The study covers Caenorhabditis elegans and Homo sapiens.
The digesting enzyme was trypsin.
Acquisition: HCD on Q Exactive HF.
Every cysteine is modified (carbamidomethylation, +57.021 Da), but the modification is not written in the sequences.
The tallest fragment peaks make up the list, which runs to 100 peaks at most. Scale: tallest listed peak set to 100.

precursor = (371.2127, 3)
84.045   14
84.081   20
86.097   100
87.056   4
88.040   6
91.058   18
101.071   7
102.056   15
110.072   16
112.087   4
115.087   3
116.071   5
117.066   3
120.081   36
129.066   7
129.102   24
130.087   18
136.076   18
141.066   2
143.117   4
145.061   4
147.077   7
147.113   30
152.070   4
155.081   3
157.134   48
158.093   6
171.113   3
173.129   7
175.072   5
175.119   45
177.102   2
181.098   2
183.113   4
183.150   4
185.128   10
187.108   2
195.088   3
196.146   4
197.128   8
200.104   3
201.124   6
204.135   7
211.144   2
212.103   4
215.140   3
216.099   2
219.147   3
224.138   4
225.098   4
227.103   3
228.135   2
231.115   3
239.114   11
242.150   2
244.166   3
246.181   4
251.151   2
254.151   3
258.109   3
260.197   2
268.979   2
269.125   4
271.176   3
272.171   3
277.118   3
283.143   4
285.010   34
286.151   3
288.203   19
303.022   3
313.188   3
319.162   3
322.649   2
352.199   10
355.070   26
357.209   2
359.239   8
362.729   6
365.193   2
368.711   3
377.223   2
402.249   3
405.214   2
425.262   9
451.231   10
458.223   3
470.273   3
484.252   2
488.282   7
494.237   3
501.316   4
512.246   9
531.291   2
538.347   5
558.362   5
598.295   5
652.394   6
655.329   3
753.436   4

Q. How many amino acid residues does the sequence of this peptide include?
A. 10 residues.

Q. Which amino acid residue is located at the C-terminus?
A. It is arginine (R).

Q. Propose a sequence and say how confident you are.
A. AISSTNLHLR
ID confidence: 0.99
Also possible: none close

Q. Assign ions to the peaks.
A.
175.119 → y1
288.203 → y2
425.262 → y3
538.347 → y4
652.394 → y5
753.436 → y6
377.223 → y6++
185.128 → b2
158.093 → y1-NH3
271.176 → y2-NH3
368.711 → y6-NH3++
254.151 → b3-H2O
157.134 → a2
244.166 → a3
365.193 → int. NLH
86.097 → immonium L/I
87.056 → immonium N
110.072 → immonium H
112.087 → immonium R-NH3

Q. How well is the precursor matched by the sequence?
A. The error is +1.5 ppm, given a calculated m/z of 371.2121.

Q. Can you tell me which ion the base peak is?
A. m/z 86.097 is identified as immonium L/I, representing the immonium ion of leucine or isoleucine.

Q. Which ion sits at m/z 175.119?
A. The peak at m/z 175.119 is the ion y1, which here means the last residue (R), charge 1+.